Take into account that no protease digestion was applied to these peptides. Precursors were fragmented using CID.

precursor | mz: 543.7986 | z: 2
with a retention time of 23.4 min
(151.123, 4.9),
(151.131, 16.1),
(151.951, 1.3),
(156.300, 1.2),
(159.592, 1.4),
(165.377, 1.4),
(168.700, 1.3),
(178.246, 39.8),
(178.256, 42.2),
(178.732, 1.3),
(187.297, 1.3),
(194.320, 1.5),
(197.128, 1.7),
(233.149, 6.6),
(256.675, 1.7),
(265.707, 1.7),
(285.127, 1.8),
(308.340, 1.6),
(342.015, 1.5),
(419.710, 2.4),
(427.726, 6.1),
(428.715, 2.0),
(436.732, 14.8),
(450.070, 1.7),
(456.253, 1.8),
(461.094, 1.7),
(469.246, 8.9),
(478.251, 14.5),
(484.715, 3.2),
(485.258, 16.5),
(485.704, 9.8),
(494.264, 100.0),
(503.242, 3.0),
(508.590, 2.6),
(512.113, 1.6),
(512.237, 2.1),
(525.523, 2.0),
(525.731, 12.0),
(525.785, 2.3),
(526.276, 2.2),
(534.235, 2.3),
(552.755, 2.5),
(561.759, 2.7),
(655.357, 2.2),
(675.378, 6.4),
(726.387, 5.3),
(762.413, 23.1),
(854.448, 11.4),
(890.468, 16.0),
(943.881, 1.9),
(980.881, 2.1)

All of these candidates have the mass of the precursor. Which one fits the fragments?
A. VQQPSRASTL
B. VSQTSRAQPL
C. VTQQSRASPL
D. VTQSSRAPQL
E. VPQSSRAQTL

Choose E, VPQSSRAQTL.

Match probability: 99%
Fragment annotation: 197.128 b_2, 233.149 y_2, 427.726 b_8++, 436.732 y_8-H2O++, 469.246 b_9-H2O++, 478.251 b_9++, 485.258 y_9-H2O++, 494.264 y_9++, 655.357 b_6, 675.378 y_6, 726.387 b_7, 762.413 y_7, 854.448 b_8, 890.468 y_8